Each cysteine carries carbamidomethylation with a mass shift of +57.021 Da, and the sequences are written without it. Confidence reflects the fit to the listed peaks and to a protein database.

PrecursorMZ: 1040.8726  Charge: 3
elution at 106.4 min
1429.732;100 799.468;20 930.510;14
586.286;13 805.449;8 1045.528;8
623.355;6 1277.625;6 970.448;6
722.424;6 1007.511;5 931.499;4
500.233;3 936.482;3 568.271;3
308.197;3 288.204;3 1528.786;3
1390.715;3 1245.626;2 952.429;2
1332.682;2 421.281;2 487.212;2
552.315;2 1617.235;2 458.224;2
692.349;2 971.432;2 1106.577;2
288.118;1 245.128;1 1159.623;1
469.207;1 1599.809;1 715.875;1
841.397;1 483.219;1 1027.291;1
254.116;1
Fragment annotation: {"y2 +IR": 288.204, "y7": 799.468, "y8 +M": 930.510, "y9 +D": 1045.528, "y12 +SSL": 1332.682, "y13 +P": 1429.732, "y14 +V": 1528.786, "y15 +A": 1599.809, "b5": 458.224, "b6 +Q": 586.286, "b9 +PAS": 841.397, "b10 +E": 970.448, "b13 +PPI": 1277.625, "b14 +L": 1390.715, "b6-H2O": 568.271, "b10-H2O": 952.429, "internal TAD": 288.118, "internal PPI": 308.197, "internal PPIL": 421.281, "internal PSSLD": 500.233, "internal PPILMA": 623.355}
Assignment: VTADAQPASEPPILMAVPSSLDMPTLAEIR - 90%
Modified residues: none; Chemical formula: C136H226N34O45S2; Share of listed intensity explained: 81%; Bonds covered: 14 of 29; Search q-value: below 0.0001; Species: Sordaria macrospora; Neutral mass: 3119.596 Da; Order not shown by the fragments: V1-A5, P7-S9, P11-I13, S19-L21, P24-E28, I29-R30

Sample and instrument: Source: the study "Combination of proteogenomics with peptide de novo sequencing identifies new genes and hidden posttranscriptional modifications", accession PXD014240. Sample organism: Sordaria macrospora. Experimental condition: strain: R19027 (wild type); genotype: wild type; genome: PRJNA391581; material: mycelium; time: 7 days; medium: BMM liquid medium; method: trypsin digestion, pH 8. Protein cleavage by trypsin.